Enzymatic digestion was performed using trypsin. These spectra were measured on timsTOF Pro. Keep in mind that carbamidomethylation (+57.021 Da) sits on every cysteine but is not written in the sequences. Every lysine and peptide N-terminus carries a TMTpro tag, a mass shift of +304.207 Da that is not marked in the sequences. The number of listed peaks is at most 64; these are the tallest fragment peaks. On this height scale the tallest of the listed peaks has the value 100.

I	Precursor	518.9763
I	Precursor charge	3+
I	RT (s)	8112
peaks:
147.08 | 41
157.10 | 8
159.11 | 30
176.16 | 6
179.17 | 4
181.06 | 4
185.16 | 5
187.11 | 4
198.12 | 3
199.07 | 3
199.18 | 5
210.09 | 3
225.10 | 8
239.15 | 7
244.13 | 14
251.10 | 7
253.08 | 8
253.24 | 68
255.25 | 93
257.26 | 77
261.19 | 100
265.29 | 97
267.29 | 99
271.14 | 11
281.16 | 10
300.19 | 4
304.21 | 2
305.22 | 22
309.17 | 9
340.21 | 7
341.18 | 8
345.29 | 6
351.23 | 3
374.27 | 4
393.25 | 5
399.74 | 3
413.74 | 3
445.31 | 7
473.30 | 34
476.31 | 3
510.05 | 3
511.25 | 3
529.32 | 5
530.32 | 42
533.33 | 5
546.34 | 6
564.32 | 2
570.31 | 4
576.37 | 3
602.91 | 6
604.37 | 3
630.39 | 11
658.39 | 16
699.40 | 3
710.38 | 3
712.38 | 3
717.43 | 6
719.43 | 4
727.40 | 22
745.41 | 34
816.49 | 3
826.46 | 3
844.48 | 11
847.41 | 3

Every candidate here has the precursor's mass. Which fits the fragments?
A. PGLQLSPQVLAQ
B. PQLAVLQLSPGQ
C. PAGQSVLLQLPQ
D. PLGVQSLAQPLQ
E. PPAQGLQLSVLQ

Selected: C, PAGQSVLLQLPQ. b and y ions matched in the spectrum: 1 for A, 2 for B, 7 for C, 1 for D and 1 for E.

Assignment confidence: confident, 99%
Annotated peaks: y1 = 147.08 | y2 = 244.13 | b2 = 473.30 | b3 = 530.32 | b4 = 658.39 | b5 = 745.41 | b6 = 844.48 | b5-H2O = 727.40 | b6-H2O = 826.46 | a1 = 374.27 | a2 = 445.31 | a4 = 630.39 | a6 = 816.49 | int. SVL = 300.19 | tag ion = 305.22